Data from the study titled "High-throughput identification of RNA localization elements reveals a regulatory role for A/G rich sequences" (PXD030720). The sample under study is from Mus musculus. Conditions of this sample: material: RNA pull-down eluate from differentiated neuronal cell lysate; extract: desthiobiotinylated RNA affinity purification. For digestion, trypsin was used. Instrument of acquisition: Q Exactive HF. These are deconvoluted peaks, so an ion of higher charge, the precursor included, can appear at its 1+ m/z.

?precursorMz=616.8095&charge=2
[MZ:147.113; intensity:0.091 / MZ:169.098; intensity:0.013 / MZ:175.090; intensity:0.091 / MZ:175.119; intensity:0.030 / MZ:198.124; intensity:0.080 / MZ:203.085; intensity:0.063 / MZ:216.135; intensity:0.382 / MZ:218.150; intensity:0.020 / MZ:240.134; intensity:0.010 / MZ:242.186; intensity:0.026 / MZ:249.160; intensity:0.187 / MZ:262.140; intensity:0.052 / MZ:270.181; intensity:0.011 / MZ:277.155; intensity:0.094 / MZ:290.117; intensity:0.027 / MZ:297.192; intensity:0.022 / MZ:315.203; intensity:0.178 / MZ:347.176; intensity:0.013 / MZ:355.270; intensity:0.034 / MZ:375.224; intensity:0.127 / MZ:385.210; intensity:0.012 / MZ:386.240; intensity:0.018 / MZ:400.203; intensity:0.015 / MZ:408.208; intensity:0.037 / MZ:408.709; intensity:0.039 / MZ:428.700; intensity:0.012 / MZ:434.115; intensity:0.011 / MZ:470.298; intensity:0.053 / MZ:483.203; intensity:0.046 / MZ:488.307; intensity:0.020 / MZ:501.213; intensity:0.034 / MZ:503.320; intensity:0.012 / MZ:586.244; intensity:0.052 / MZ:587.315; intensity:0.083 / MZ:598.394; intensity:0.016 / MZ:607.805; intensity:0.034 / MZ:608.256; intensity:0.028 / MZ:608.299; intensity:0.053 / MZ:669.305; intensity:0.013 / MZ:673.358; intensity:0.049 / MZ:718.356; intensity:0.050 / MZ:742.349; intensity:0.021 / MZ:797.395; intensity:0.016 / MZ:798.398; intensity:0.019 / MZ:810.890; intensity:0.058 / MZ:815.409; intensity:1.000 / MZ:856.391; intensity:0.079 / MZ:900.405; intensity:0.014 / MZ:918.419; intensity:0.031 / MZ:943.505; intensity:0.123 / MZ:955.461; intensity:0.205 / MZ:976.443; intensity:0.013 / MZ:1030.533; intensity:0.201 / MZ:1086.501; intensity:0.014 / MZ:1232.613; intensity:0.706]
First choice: AMSKPMGGSAPAK (99%)
Theoretical neutral mass: 1231.6053 Da | Error: -0.7 ppm | Neutral mass: 1231.604 Da | Order taken from the database: A1-M2, G7-S9
Peaks accounted for:
147.113 y1
169.098 internal-AP
175.090 a2
198.124 internal-SK-18
203.085 b2
216.135 internal-SK
218.150 y2
240.134 internal-APA
290.117 b3
297.192 y3-18
315.203 y3
347.176 internal-MSK
386.240 y4
400.203 b4-18
408.208 y9^2+
408.709 y9^2+ isotope
501.213 internal-PMGGSA
587.315 y7
607.805 precursor-18^2+
608.299 precursor-17^2+
718.356 y8
797.395 y9-18
815.409 y9
900.405 b10-18
918.419 b10
943.505 y10
1030.533 y11
1086.501 b12
1232.613 precursor